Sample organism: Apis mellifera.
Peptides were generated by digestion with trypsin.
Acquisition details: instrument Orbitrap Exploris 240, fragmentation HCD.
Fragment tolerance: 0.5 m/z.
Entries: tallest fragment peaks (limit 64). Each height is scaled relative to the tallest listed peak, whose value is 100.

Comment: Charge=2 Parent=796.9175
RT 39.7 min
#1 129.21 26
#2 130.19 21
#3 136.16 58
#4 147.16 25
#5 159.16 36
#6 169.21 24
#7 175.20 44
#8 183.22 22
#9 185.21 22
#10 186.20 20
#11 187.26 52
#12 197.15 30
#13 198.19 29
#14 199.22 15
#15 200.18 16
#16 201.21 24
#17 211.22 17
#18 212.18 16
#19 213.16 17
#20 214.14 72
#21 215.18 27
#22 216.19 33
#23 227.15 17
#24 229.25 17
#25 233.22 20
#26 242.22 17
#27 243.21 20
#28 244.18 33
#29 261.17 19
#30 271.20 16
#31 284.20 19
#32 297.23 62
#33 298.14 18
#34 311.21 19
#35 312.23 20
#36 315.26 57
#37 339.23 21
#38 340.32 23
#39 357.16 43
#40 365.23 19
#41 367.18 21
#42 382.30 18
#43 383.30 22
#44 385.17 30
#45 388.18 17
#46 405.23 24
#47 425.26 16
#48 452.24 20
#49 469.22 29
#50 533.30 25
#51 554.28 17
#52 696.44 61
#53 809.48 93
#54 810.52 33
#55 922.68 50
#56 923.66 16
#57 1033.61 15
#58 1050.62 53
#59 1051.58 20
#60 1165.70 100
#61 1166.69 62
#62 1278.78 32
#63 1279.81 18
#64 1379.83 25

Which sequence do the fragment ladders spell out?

The neutral mass is 1591.820 Da for the 2+ precursor at m/z 796.9175.

Start at 19.018 (water plus a proton) and follow the y series from the C-terminus:
y1 175.20: +156.18 = R
y3 405.23: +230.03 = a mass that would fit D + D, or E + T, or M + V
y4 533.30: +128.07 = K/Q
y5 696.44: +163.14 = Y
y6 809.48: +113.04 = L/I
y7 922.68: +113.20 = L/I
y8 1050.62: +127.94 = K/Q
y9 1165.70: +115.08 = D
y10 1278.78: +113.08 = L/I
y11 1379.83: +101.05 = T
The whole peptide (MH+) lies 213.00 above the last y ion, matching a mass that would fit G + R, or N + V

b series from the N-terminal end, starting value H+ (1.007):
b2 214.14: +213.13 = a mass that would fit G + R, or N + V
b3 315.26: +101.12 = T

Putting the steps together: [213.13]TLD(K/Q)LLY(K/Q)[230.03]R. This is not a full sequence. I and L are not distinguished.

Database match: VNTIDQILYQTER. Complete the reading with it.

213.13 Da is VN, whose residues add up to 213.111.
230.03 Da is TE, whose residues add up to 230.090.
Its calculated mass is 1591.821 Da, and the precursor gives 1591.820.

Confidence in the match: 99%
Peak assignments: 136.16 = imm Y, 175.20 = y1, 197.15 = b2-NH3, 214.14 = b2, 297.23 = b3-H2O, 315.26 = b3, 388.18 = y3-NH3, 405.23 = y3, 533.30 = y4, 696.44 = y5, 809.48 = y6, 810.52 = y6 13C, 922.68 = y7, 923.66 = y7 13C, 1033.61 = y8-NH3, 1050.62 = y8, 1051.58 = y8 13C, 1165.70 = y9, 1166.69 = y9 13C, 1278.78 = y10, 1279.81 = y10 13C, 1379.83 = y11